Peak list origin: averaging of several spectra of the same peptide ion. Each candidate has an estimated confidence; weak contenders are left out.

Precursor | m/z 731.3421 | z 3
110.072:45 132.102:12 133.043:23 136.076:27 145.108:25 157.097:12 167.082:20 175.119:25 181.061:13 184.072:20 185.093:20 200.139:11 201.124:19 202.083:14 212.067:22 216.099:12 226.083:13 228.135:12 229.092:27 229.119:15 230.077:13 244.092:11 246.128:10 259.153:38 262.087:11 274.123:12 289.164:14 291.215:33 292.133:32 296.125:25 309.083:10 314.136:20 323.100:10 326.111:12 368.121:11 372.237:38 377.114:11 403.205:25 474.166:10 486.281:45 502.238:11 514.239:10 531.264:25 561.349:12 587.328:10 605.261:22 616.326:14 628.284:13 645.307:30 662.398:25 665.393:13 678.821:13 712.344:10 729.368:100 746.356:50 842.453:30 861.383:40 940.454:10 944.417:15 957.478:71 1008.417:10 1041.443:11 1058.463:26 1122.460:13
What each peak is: y1 +R = 175.12, y2 +N = 289.16, y3 +N = 403.21, y4 +Q = 531.26, y5 +N = 645.31, y6 +T = 746.36, y7 +D = 861.38, y8 +M[Oxidation] = 1008.42, y9 +N = 1122.46, b1 +[iTRAQ4plex]-N = 259.15, b2 +I = 372.24, b3 +N = 486.28, b5 +EN = 729.37, b6 +I = 842.45, b7 +D = 957.48, y4-NH3 = 514.24, y5-NH3 = 628.28, y8-CH4SO = 944.42, y9-CH4SO = 1058.46, b5-NH3 = 712.34, b7-NH3 = 940.45, IN-CO internal = 200.14, ID-CO internal = 201.12, TN internal = 216.10, NE-H2O internal = 226.08, IN internal = 228.14, NN internal = 229.09, ID internal = 229.12, NE internal = 244.09, NM[Oxidation] internal = 262.09, NM[Oxidation]D internal = 377.11, cleaved tag = 145.11
Interpretation: [iTRAQ4plex]-NINENIDINM[Oxidation]DTNQNNR (prob. 99%)
Mods: an iTRAQ 4-plex tag on the N-terminus and oxidation on M10; Calculated mass: 2191.0046 Da; Backbone bonds with an ion: 15 of 16; Residues whose order the peaks leave open: E4-N5

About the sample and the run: The sample under study is from Plasmodium falciparum. Fragmented by HCD.